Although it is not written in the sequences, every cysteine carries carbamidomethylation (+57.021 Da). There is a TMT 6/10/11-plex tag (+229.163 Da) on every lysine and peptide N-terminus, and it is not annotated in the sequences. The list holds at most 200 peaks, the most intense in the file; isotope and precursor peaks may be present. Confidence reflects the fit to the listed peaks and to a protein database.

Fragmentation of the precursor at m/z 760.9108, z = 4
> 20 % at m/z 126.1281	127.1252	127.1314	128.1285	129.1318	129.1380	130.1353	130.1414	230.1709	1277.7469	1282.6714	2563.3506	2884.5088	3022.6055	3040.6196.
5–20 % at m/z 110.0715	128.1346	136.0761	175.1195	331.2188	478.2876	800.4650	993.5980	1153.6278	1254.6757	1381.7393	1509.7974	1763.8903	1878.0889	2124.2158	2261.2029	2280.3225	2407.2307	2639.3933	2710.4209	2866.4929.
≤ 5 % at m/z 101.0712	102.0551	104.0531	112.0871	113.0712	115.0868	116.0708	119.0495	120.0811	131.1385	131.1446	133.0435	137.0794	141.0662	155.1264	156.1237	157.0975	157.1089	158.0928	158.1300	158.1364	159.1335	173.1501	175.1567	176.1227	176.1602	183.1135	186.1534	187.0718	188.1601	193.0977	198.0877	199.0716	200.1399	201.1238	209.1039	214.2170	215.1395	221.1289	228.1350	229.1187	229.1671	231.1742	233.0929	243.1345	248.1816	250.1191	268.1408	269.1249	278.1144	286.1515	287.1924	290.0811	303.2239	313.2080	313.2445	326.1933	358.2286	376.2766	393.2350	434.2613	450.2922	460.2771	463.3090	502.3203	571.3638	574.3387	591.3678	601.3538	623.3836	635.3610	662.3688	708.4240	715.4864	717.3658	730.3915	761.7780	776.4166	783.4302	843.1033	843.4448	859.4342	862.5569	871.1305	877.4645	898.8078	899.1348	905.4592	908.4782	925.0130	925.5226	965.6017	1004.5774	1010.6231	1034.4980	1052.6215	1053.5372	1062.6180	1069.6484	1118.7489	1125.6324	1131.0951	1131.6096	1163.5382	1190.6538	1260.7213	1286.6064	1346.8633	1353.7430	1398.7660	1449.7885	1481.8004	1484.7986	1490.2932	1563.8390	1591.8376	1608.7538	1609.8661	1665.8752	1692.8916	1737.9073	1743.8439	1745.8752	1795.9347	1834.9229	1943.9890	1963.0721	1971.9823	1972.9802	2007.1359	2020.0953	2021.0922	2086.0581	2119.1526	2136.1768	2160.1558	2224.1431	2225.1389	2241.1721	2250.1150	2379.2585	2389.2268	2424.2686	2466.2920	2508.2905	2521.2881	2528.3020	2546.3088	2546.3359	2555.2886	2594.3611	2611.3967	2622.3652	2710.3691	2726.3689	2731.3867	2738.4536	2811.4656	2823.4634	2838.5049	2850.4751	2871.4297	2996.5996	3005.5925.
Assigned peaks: 175.12 is y1 +R, 800.47 is y7, 1069.65 is y9 +LR, 1277.75 is y11 +AH, 1449.79 is y13 +GD, 1878.09 is y15 +AK, 2007.14 is y16 +E, 2136.18 is y17 +E, 2379.26 is y20 +GGE, 2466.29 is y21 +S, 2563.35 is y22 +P, 2710.42 is y23 +F, 331.22 is b1 +T, 478.29 is b2 +F, 662.37 is b4 +PS, 776.42 is b6 +GG, 905.46 is b7 +E, 1034.50 is b8 +E, 1163.54 is b9 +E, 1591.84 is b11 +AK, 1763.89 is b13 +GD, 1834.92 is b14 +A, 1971.98 is b15 +H, 2241.17 is b17 +LR, 2639.39 is b21, 2738.45 is b22 +V, 2866.49 is b23 +Q, 157.11 is y1-H2O, 158.09 is y1-NH3, 286.15 is y2-NH3, 783.43 is y7-NH3, 1052.62 is y9-NH3, 1260.72 is y11-NH3, 2119.15 is y17-NH3, 2546.34 is y22-NH3, 460.28 is b2-H2O, 1745.88 is b13-H2O, 2224.14 is b17-NH3, 2508.29 is b20-H2O, 2622.37 is b21-NH3, 303.22 is a1, 450.29 is a2, 877.46 is a7, 1563.84 is a11, 1943.99 is a15, 2611.40 is a21, 2838.50 is a23, 3040.62 is precursor, 601.35 is internal-AKGD, 101.07 is imm. Q, 102.06 is imm. E, 110.07 is imm. H, 112.09 is imm. R-NH3, 120.08 is imm. F, 230.17 is whole tag, 126.13 is tag reporter, 127.13 is tag reporter, 127.13 is tag reporter, 128.13 is tag reporter, 128.13 is tag reporter, 129.13 is tag reporter, 129.14 is tag reporter, 130.14 is tag reporter, 130.14 is tag reporter, 131.14 is tag reporter, 131.14 is tag reporter, 176.12 is y1 iso1, 231.17 is whole tag iso1, 1972.98 is b15 iso1, 2225.14 is b17-NH3 iso1
Top hit: TFPSGGEEEAKGDAHLRPTSLVQR 0.99
PTMs: only the fixed ones
Chemical formula: C126[13C]8H216N36[15N]2O42
Monoisotopic mass: 3039.6143 Da
Matched intensity: 64%
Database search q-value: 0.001
Protein: 182 kDa tankyrase-1-binding protein (TNKS1BP1, Q9C0C2)
Organism: Homo sapiens
Residues whose order the peaks leave open: A10-K11, G12-D13, L16-R17, P18-L21

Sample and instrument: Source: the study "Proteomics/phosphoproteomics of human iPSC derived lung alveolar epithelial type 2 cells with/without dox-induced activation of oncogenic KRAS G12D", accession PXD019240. Sample source (organism): Homo sapiens. Sample conditions: strain: iPSC line with NKX2-1 GFP and SFTPC tdTomato reporters; material: iPSC-derived alveolar epithelial type 2 cells; genotype: doxycycline-inducible KRAS G12D in AAVS1; extract: whole proteome; tmt mix: doxycycline vs vehicle. Digestion enzyme: trypsin. MS/MS acquired on Q Exactive HF-X. The peak lists were processed by MaxQuant, which moves fragments of known charge to their 1+ m/z.